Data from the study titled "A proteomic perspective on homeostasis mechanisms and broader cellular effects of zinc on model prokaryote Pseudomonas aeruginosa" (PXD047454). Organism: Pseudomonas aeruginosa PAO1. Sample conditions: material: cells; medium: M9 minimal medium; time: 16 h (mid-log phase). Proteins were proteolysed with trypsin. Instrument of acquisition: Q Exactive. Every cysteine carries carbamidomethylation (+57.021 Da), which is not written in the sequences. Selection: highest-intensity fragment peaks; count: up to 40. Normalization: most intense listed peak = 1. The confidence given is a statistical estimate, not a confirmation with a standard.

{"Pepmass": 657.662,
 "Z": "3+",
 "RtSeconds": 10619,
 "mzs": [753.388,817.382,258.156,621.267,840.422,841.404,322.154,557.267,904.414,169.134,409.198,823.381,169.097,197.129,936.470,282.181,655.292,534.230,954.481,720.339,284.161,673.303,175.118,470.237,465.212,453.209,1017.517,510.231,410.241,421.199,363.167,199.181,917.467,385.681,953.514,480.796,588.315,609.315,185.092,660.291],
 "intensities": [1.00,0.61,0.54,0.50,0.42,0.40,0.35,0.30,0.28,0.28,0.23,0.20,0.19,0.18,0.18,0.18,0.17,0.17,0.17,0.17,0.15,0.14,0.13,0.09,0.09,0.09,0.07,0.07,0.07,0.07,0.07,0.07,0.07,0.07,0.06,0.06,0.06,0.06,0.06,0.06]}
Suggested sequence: QSFFYPALLSPVSPDM[Oxidation]R
Certainty: 99%
PTMs: oxidation on M16
Monoisotopic mass: 1969.9608 Da
Matched intensity: 90%
Cleavages seen: 12 of 16
Neutral mass: 1969.964 Da
Interpreted peaks:
- 169.097: internal PA
- 169.134: internal PV-CO
- 175.118: y_1
- 185.092: internal SP
- 197.129: internal PV
- 258.156: y_2-CH4SO
- 282.181: internal PAL
- 284.161: internal SPV
- 322.154: y_2
- 363.167: b_3
- 409.198: y_7++
- 470.237: y_4-CH4SO
- 510.231: b_4
- 534.230: y_4
- 557.267: y_5-CH4SO
- 621.267: y_5
- 655.292: b_5-H2O
- 673.303: b_5
- 720.339: y_6
- 753.388: y_7-CH4SO
- 817.382: y_7
- 823.381: b_7-H2O
- 840.422: y_8-CH4SO
- 841.404: b_7
- 904.414: y_8
- 936.470: b_8-H2O
- 954.481: b_8
- 1017.517: y_9